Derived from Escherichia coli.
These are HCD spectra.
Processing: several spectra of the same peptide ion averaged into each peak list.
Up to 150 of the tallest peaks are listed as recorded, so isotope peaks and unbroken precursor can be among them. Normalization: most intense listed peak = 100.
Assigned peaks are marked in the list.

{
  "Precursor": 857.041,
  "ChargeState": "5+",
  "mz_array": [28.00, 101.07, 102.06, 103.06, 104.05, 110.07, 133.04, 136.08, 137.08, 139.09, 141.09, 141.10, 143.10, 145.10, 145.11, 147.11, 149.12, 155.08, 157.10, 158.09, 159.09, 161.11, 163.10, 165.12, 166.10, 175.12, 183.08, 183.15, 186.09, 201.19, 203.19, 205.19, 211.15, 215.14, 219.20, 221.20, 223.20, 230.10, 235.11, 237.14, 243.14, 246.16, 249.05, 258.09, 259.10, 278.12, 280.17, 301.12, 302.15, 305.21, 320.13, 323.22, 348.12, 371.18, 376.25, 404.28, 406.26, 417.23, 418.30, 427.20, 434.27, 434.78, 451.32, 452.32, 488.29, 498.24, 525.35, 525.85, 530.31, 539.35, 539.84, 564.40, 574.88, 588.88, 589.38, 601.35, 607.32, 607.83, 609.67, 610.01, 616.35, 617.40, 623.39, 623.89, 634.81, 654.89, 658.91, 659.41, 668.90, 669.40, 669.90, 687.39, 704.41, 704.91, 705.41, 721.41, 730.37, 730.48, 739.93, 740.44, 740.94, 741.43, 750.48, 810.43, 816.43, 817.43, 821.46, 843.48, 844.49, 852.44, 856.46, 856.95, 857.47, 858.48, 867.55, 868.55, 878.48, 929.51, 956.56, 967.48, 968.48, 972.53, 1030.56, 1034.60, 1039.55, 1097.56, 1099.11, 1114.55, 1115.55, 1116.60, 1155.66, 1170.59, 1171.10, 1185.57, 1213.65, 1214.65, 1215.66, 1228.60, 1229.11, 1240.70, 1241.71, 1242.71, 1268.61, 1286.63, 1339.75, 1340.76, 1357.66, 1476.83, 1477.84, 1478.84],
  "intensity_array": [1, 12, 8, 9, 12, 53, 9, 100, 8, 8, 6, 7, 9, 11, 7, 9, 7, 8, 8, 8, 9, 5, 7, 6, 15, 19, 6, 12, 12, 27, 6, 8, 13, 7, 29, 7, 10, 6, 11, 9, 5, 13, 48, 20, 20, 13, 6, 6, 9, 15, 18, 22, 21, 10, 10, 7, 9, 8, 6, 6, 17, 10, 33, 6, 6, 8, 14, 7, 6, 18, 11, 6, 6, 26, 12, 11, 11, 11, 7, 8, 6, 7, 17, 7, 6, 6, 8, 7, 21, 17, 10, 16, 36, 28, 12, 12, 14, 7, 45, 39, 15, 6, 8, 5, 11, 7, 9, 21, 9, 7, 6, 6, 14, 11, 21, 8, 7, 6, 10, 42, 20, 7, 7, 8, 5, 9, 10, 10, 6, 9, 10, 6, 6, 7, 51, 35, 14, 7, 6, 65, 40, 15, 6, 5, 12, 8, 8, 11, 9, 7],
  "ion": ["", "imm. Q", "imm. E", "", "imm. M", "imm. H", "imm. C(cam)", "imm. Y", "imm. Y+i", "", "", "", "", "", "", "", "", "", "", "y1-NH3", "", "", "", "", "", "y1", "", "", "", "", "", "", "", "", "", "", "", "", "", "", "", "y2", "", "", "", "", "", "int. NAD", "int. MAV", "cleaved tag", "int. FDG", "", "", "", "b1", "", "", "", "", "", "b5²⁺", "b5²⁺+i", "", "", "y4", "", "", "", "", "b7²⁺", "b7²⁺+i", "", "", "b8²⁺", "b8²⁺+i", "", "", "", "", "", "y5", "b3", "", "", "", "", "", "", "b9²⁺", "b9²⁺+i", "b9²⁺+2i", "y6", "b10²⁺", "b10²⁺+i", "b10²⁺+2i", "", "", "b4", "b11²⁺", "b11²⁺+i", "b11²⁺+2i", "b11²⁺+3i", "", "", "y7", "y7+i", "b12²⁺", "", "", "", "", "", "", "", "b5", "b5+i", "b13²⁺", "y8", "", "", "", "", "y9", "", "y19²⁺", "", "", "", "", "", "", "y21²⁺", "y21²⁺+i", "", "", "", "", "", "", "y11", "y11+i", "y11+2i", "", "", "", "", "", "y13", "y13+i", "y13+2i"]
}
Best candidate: (itraq8)-AIQLHPLVC(cam)AAYNADFDGDQMAVHVPLTLEAQLEAR
Certainty: confident
Alternatives: none
Chemical formula: C182[13C]7H298N51[15N]O57S2 | Calculated monoisotopic mass: 4280.1665 Da | Bonds covered: 23 of 35 | Order not shown by the fragments: I2-Q3, P6-L7, A14-D15, F16-D17, G18-V23, H24-V25, P26-L27, L33-E34